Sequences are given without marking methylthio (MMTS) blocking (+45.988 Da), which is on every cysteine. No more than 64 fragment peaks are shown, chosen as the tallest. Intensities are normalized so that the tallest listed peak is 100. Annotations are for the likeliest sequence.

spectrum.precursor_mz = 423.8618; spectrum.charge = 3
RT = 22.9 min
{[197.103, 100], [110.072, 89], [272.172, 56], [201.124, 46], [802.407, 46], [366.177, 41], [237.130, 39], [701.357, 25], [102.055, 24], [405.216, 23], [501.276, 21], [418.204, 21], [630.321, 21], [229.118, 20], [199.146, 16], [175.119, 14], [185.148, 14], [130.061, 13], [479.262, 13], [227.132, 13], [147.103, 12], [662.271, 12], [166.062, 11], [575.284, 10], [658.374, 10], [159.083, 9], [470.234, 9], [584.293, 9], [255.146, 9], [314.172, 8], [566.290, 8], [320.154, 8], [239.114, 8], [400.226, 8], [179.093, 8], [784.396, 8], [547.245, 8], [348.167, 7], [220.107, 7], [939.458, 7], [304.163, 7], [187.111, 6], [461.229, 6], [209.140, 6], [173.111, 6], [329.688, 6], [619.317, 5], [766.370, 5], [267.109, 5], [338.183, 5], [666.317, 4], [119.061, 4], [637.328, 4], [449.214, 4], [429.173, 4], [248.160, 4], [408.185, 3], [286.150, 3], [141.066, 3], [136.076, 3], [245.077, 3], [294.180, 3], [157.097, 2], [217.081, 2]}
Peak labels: 102.055 -> immonium E, 110.072 -> immonium H, 175.119 -> y1, 209.140 -> a2, 237.130 -> b2, 286.150 -> y2-H2O, 304.163 -> y2, 338.183 -> a3, 348.167 -> b3-H2O, 366.177 -> b3, 418.204 -> y3, 479.262 -> b4, 547.245 -> y4, 662.271 -> y5
Best candidate: VHELEDENER, high, 99%
Chemical formula: C51H80N16O22; Theoretical neutral mass: 1268.5633 Da; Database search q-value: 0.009; Precursor neutral mass: 1268.564 Da; Residues whose order the peaks leave open: V1-H2

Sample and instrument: The sample analysed here came from Paramecium triaurelia. Conditions of this sample: strain: 51; material: whole cells; time: about 1.5 h before onset of autogamy; extract: anti-FLAG immunoprecipitation. Proteolysis was carried out with trypsin. The instrument used was LTQ Orbitrap Elite.